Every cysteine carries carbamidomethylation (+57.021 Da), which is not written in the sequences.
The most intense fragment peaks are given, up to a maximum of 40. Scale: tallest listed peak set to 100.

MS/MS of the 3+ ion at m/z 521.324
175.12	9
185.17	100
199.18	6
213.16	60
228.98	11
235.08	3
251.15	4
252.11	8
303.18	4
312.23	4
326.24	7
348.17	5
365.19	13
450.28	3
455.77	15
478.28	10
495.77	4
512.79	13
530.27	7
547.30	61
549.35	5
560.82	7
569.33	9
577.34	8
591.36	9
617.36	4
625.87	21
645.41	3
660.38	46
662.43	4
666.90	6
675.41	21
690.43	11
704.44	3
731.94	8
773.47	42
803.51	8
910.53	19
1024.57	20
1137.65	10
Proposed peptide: VLVLLNHLLPFQR 0.99
PTMs: none
Explained intensity: 86%
Bonds covered: 11 of 12
Neutral mass: 1560.950 Da
Order not shown by the fragments: P10-F11
Peaks accounted for:
175.12	9 = y1
185.17	100 = a2
199.18	6 = ?
213.16	60 = b2
228.98	11 = ?
235.08	3 = ?
251.15	4 = int. HL
252.11	8 = int. NH
303.18	4 = y2
312.23	4 = b3
326.24	7 = int. LVL
348.17	5 = ?
365.19	13 = int. LNH
450.28	3 = ?
455.77	15 = y7 2+
478.28	10 = int. LLNH
495.77	4 = ?
512.79	13 = y8 2+
530.27	7 = y4-NH3
547.30	61 = y4
549.35	5 = ?
560.82	7 = y9-NH3 2+
569.33	9 = y9 2+
577.34	8 = ?
591.36	9 = ?
617.36	4 = y10-NH3 2+
625.87	21 = y10 2+
645.41	3 = ?
660.38	46 = y5
662.43	4 = ?
666.90	6 = y11-NH3 2+
675.41	21 = y11 2+
690.43	11 = ?
704.44	3 = ?
731.94	8 = y12 2+
773.47	42 = y6
803.51	8 = ?
910.53	19 = y7
1024.57	20 = y8
1137.65	10 = y9

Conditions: Sample conditions: organism: Metallosphaera javensis; material: whole cells; treatment: none (host monoculture). The peptides result from digestion with trypsin. Spectra were acquired by HCD fragmentation; the instrument was Orbitrap Exploris 480.